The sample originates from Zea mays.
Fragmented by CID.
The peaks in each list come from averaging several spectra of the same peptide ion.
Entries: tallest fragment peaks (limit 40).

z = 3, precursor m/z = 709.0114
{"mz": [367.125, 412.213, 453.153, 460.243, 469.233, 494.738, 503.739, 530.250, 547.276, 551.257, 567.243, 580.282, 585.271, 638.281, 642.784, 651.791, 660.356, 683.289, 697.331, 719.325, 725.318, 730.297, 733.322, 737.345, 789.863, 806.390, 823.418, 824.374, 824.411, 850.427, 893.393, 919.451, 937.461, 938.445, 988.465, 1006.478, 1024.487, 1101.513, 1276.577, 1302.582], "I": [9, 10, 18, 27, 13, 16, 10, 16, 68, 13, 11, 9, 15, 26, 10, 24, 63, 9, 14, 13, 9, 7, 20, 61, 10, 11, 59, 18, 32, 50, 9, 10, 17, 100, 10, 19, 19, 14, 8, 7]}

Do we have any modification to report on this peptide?
No, there is none to report.

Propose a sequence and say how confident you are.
{"GDGTHVAVLSSYDYISQGQK": 0.99}

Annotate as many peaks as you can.
938.445	y8
547.276	y5
660.356	y6
737.345	b8
823.418	y7
850.427	b9
824.411	y7 iso1
460.243	y4
638.281	b7
651.791	b13^2+
733.322	b14^2+
1006.478	b11-H2O
1024.487	b11
453.153	SSYD internal
824.374	b16-H2O^2+
937.461	b10
530.250	y5-NH3
585.271	b12-H2O^2+
1101.513	y9
469.233	b10^2+
551.257	y9^2+
567.243	b6
806.390	y7-NH3
919.451	b10-H2O
503.739	b11-H2O^2+
412.213	y7^2+
642.784	b13-H2O^2+
789.863	b15^2+
1302.582	b13